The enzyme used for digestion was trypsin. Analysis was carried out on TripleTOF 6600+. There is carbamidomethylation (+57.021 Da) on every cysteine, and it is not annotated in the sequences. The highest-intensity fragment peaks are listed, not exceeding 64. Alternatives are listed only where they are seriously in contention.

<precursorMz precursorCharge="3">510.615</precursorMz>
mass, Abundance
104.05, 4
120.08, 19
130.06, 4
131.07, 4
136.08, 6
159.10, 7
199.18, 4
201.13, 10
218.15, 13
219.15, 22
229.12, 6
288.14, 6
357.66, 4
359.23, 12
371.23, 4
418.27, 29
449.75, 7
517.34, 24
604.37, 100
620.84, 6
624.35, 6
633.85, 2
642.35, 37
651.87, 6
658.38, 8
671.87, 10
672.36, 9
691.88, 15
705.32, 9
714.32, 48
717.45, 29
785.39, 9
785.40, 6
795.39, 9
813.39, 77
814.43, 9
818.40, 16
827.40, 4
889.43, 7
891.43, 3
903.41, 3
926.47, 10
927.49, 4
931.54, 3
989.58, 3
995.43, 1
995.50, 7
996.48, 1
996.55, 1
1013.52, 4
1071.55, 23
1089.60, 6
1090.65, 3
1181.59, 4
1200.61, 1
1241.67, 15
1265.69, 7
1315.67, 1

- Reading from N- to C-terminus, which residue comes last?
  K = lysine.

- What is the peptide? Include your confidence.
  FVGHTGDVLSVSIAK (confidence 99%)

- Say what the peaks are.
  218.15 (y2) | 418.27 (y4) | 517.34 (y5) | 604.37 (y6) | 717.45 (y7) | 359.23 (y7 2+) | 931.54 (y9) | 1089.60 (y11) | 642.35 (y13 2+) | 691.88 (y14 2+) | 714.32 (b7) | 357.66 (b7 2+) | 813.39 (b8) | 926.47 (b9) | 1013.52 (b10) | 201.13 (y2-NH3) | 1265.69 (y13-H2O) | 795.39 (b8-H2O) | 995.50 (b10-H2O) | 1181.59 (b12-H2O) | 219.15 (a2) | 785.39 (a8) | 371.23 (internal VSIA) | 120.08 (immonium F)

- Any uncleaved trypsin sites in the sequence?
  None present.